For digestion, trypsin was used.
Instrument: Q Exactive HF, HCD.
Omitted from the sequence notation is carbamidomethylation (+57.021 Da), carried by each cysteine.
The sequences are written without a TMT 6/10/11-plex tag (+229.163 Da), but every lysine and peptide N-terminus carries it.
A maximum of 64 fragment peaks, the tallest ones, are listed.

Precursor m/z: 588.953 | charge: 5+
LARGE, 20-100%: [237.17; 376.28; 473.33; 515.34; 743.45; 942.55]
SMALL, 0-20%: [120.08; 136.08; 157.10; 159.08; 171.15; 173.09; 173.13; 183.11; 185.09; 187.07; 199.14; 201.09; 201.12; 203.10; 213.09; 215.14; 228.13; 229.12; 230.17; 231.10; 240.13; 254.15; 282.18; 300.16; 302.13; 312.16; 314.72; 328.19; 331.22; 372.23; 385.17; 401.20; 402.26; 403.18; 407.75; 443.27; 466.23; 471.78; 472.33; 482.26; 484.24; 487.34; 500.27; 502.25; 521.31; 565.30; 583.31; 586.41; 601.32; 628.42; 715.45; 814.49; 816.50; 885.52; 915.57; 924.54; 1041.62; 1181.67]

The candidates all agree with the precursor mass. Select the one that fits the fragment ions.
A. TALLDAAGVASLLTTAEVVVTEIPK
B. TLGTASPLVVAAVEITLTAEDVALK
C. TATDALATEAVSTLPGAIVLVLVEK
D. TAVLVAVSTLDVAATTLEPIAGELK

(A)
Matched b and y fragment ions: 16 for A, 2 for B, 3 for C and 3 for D.

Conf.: 99%
Fragment ions:
* 157.10 = int GV
* 159.08 = int AS
* 171.15 = int VV-28
* 173.09 = int TA
* 173.13 = int SL-28
* 183.11 = int SL-18
* 185.09 = int TT-18
* 187.07 = int DA
* 199.14 = int VV
* 201.09 = int AE
* 201.12 = int SL
* 203.10 = int TT
* 213.09 = int TE-18
* 215.14 = int LT
* 228.13 = int AGV
* 229.12 = int LD
* 230.17 = intact tag
* 231.10 = int TE
* 237.17 = y2(2+)
* 300.16 = int LDA
* 302.13 = int TAE
* 328.19 = int EVV
* 331.22 = b1
* 376.28 = y1
* 401.20 = int TAEV
* 402.26 = b2
* 403.18 = int TTAE
* 473.33 = y2
* 487.34 = a3
* 515.34 = b3
* 586.41 = y3
* 628.42 = b4
* 715.45 = y4
* 743.45 = b5
* 814.49 = b6
* 816.50 = y5
* 885.52 = b7
* 915.57 = y6
* 924.54 = b8-18
* 942.55 = b8
* 1041.62 = b9
* 1181.67 = b11-18